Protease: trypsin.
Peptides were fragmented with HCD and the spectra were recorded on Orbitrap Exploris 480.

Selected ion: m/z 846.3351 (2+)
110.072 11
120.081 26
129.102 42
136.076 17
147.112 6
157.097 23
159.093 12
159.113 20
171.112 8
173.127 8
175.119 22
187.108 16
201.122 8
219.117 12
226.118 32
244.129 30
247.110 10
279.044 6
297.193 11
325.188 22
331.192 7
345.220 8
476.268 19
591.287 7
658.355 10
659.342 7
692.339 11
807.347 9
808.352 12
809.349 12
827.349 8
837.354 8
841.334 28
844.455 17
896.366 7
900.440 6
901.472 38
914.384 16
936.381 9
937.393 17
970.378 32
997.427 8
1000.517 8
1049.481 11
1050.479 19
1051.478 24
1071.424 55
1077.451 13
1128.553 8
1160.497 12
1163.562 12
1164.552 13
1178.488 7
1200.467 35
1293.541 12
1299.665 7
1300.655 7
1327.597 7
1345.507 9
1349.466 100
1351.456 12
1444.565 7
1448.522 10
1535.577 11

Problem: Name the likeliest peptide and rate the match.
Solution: GVSVC[Methylthio]ETEC[Methylthio]TDMGLR
Confidence: firm, 99%

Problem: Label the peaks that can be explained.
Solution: {"129.10": "a2", "157.10": "b2", "159.11": "int. VS-28", "171.11": "int. GL", "175.12": "y1", "187.11": "int. VS", "226.12": "b3-18", "244.13": "b3", "279.04": "int. C[Methylthio]E", "325.19": "b4-18", "345.22": "y3", "476.27": "y4", "591.29": "y5", "692.34": "y6", "841.33": "y7", "970.38": "y8", "1071.42": "y9", "1200.47": "y10", "1349.47": "y11", "1448.52": "y12", "1535.58": "y13"}